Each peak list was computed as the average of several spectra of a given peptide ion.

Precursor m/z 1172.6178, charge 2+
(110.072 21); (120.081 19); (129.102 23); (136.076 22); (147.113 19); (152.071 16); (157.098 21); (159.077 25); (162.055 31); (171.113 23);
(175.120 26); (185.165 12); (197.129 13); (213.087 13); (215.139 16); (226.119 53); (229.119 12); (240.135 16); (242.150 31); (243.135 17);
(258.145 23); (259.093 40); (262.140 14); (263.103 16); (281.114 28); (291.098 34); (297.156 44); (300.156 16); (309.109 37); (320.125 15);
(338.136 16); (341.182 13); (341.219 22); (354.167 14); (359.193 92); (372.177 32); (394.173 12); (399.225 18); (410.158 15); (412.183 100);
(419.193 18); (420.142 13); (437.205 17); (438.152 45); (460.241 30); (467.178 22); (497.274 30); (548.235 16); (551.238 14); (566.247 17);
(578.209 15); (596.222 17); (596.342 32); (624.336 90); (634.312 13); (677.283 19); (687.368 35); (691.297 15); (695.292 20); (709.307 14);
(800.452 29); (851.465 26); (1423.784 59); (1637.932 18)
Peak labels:
- 147.113: y1 +K
- 262.140: y2 +D
- 359.193: y3 +P
- 460.241: y4 +T
- 687.368: y6 +NL
- 800.452: y7 +I
- 1423.784: y13
- 157.098: b2 +VG
- 258.145: b3 +T
- 437.205: b4 +Y(ox)
- 566.247: b5 +E
- 695.292: b6 +E
- 341.182: y3-H2O
- 240.135: b3-H2O
- 419.193: b4-H2O
- 548.235: b5-H2O
- 677.283: b6-H2O
- 129.102: a2
- 297.156: internal PQA
- 300.156: internal ADL
- 320.125: internal GTY(ox)-H2O
- 338.136: internal GTY(ox)
- 341.219: internal INL
- 354.167: internal EEL-H2O
- 372.177: internal EEL
- 399.225: internal ADLV
- 410.158: internal TY(ox)E
- 412.183: internal PQAD
- 420.142: internal Y(ox)EE-H2O
- 438.152: internal Y(ox)EE
- 467.178: internal GTY(ox)E
- 551.238: internal Y(ox)EEL
- 624.336: internal PQADLV
- 136.076: immonium Y
Hits:
- VGTY(ox)EELIPQADLVINLTPDK [99%]
Formula: C105H170N24O36
Matched intensity: 59%
Protein match: Ketol-acid reductoisomerase (NADP(+)) (ilvC, P05793)
Position in protein: 89-109
Organism: Escherichia coli
Order taken from the database: V1-G2, P9-V14, N16-L17

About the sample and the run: Sample: Escherichia coli. Ions fragmented via HCD.